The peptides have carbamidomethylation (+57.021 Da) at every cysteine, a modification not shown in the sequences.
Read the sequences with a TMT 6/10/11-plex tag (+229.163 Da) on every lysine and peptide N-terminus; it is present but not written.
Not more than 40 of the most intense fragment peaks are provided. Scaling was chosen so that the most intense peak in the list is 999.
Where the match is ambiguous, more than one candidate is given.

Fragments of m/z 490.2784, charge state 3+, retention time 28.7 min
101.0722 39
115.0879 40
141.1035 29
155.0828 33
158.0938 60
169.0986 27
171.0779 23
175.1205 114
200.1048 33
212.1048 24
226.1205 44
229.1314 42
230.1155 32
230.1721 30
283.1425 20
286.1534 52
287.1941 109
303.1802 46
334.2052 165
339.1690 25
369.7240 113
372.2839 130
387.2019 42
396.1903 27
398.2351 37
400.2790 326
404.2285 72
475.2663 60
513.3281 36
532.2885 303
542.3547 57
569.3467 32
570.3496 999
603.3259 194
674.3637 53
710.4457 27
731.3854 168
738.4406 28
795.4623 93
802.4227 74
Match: GIP(ox)GPAGAAGATGAR
Confidence: fairly high
Elemental formula: C59[13C]4H106N19[15N]O20 | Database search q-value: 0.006 | Protein match: Collagen alpha-2(I) chain (Col1a2, Q01149) | Neutral mass: 1467.813 Da | Residues whose order the peaks leave open: G13-A14
Ions assigned: 141.1035 -> int PA-28; 155.0828 -> int GP; 158.0938 -> y1-17; 169.0986 -> int PA; 171.0779 -> int P(ox)G; 175.1205 -> y1; 200.1048 -> int AGA; 212.1048 -> int GAT-18; 226.1205 -> int GPA; 229.1314 -> y2-17; 230.1155 -> int GAT; 230.1721 -> intact tag; 283.1425 -> int GPAG; 286.1534 -> y3-17; 287.1941 -> b1; 303.1802 -> y3; 339.1690 -> int P(ox)GPA; 372.2839 -> a2; 387.2019 -> y4-17; 396.1903 -> int P(ox)GPAG; 400.2790 -> b2; 404.2285 -> y4; 475.2663 -> y5; 513.3281 -> b3; 532.2885 -> y6; 542.3547 -> a4; 570.3496 -> b4; 603.3259 -> y7; 674.3637 -> y8; 710.4457 -> a6; 731.3854 -> y9; 738.4406 -> b6; 795.4623 -> b7; 802.4227 -> y10

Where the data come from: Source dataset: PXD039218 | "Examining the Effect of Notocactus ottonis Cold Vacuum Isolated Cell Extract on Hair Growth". Skin proteins extracted, FASP trypsin digestion, TMT 10-plex labelling, basic pH reversed-phase stage-tip fractionation into 12 fractions, LC-MS/MS on Q Exactive. Recorded for this sample: organism: Mus musculus; material: skin; treatment: vehicle (propylene glycol, ethanol, water); time: 1 week; fraction: 4. Protease for the digest: trypsin. MS/MS on Q Exactive, fragmentation by HCD.